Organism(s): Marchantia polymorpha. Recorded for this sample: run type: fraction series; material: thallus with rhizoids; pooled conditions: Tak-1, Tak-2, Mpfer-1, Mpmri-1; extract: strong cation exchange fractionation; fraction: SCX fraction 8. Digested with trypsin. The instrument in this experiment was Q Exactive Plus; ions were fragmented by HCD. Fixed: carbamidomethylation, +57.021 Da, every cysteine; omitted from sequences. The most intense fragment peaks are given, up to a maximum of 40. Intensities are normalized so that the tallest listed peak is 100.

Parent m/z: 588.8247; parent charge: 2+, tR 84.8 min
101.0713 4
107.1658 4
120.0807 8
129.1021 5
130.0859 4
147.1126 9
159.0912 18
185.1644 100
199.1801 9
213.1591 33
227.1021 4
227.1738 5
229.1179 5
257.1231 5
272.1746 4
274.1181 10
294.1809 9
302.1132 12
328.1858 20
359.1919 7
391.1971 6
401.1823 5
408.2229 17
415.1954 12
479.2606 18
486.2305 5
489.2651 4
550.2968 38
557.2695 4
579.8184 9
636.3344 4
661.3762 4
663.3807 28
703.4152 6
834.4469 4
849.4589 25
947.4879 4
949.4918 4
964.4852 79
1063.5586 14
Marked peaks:
y1 +K: 147.1126
y2 +F: 294.1809
y3 +N: 408.2229
y4 +A: 479.2606
y5 +A: 550.2968
y6 +L: 663.3807
y7 +W: 849.4589
y8 +D: 964.4852
y9 +V: 1063.5586
b2 +IV: 213.1591
b3 +D: 328.1858
y1-18: 129.1021
y1-17: 130.0859
y3-17: 391.1971
a2: 185.1644
precursor-18(2+): 579.8184
internal-AAN: 257.1231
internal-DW-28: 274.1181
internal-DW: 302.1132
internal-VDW: 401.1823
internal-DWL: 415.1954
internal-DWLA: 486.2305
immonium F: 120.0807
immonium W: 159.0912
Sequence: IVDWLAANFK
Estimated probability: 99%
Mods: none | Chemical formula: C57H85N13O14 | Precursor mass error: +0.8 ppm | Explained intensity: 87% | From protein: Uncharacterized protein (AXG93_1616s1000, A0A176WR98) | Species: Marchantia polymorpha | Measured neutral mass: 1175.635 Da | Residues the ladder does not order: none